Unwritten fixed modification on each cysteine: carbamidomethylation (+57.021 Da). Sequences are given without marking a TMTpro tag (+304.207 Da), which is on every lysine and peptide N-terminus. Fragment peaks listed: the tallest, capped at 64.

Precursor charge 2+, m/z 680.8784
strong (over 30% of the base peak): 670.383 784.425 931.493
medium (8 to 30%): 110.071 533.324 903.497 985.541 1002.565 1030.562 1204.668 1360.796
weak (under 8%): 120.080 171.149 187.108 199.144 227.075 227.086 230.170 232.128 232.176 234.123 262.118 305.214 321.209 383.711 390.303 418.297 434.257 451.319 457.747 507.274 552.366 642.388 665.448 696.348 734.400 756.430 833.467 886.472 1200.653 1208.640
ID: IDHNFVVVN [very high]
Mods: only the fixed ones; Molecular formula: C56[13C]7H98N14[15N]2O17; Bond coverage: 7 of 8; Specificity: one end was not made by the enzyme
Identified fragments:
| m/z | ion |
|---|---|
| 232.128 | y2 |
| 418.297 | b1 |
| 533.324 | b2 |
| 670.383 | b3 |
| 784.425 | b4 |
| 931.493 | b5 |
| 1030.562 | b6 |
| 383.711 | b4-H2O(2+) |
| 507.274 | b6-NH3(2+) |
| 390.303 | a1 |
| 642.388 | a3 |
| 756.430 | a4 |
| 903.497 | a5 |
| 1002.565 | a6 |
| 171.149 | VV-CO internal |
| 199.144 | VV internal |
| 234.123 | NF-CO internal |
| 262.118 | NF internal |
| 110.071 | imm(H) |
| 120.080 | imm(F) |
| 305.214 | tag ion |

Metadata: Digestion was done with trypsin. Instrument | Orbitrap Exploris 480. Peaks come from MaxQuant's processed lists, in which most multiply charged fragments are given as 1+.